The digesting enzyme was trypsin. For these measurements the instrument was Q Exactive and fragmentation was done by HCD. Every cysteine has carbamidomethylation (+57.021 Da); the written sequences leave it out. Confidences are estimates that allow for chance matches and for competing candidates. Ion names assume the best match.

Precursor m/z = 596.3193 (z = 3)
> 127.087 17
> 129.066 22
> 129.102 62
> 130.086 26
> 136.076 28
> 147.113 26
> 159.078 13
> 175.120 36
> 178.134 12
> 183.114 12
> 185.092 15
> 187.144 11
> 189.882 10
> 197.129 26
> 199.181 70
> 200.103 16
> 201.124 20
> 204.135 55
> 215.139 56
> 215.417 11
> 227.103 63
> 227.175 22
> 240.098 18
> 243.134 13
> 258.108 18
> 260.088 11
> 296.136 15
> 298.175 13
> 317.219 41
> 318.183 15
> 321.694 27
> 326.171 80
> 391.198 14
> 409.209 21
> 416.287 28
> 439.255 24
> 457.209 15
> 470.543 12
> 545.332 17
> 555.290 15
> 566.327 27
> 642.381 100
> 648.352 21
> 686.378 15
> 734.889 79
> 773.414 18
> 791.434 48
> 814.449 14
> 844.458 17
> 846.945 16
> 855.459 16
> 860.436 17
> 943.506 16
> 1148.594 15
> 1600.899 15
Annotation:
147.113 y(1)
204.135 y(2)
317.219 y(3)
416.287 y(4)
545.332 y(5)
642.381 y(6)
321.694 y(6)++
773.414 y(7)
844.458 y(8)
227.175 b(2)
686.378 b(7)
814.449 b(8)
943.506 b(9)
129.102 y(1)-H2O
130.086 y(1)-NH3
199.181 a(2)
326.171 int. PEV
439.255 int. PEVI
457.209 int. MPEV
Best hit: ILGPSFAQEAMPEVIGK, 0.99
Chemical formula: C81H131N19O24S | Mass error: +1.4 ppm | Matched intensity: 46% | Residues the ladder does not order: G3-A7